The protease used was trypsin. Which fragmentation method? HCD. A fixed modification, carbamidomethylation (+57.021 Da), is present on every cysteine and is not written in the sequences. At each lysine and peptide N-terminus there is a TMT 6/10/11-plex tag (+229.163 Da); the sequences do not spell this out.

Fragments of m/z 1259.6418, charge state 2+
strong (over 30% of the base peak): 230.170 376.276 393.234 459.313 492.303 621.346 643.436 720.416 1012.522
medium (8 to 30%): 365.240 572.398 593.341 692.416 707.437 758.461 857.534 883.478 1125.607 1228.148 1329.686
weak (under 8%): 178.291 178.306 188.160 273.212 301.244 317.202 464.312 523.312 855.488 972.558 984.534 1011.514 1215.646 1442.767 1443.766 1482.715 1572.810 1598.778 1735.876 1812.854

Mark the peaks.
y(1)+ = 376.276, y(2)+ = 523.312, y(4)+ = 707.437, b(1)+ = 393.234, b(2)+ = 492.303, b(3)+ = 621.346, b(4)+ = 720.416, b(5)+ = 883.478, b(6)+ = 1012.522, b(7)+ = 1125.607, y(2)-CH4SO+ = 459.313, y(3)-CH4SO+ = 572.398, y(4)-CH4SO+ = 643.436, y(5)-CH4SO+ = 758.461, y(6)-CH4SO+ = 857.534, y(7)-CH4SO+ = 972.558, y(9)-CH4SO+ = 1215.646, y(10)-CH4SO+ = 1329.686, y(11)-CH4SO+ = 1442.767, a(1)+ = 365.240, a(2)+ = 464.312, a(4)+ = 692.416, a(5)+ = 855.488, intact tag = 230.170, y(11)-CH4SO+ isotope = 1443.766

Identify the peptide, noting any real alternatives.
YVEVYEINNEDVDALM[+15.9949]K (prob. 99%)

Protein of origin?
G-rich sequence factor 1 (GRSF1, Q12849, Homo sapiens), residues 221 to 237 (shared; other genes: 1).

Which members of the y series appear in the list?
y1, y2 and y4.

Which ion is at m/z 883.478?
m/z 883.478 is labelled b(5)+, which refers to the first 5 residues (YVEVY), charge 1+.

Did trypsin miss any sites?
None were missed.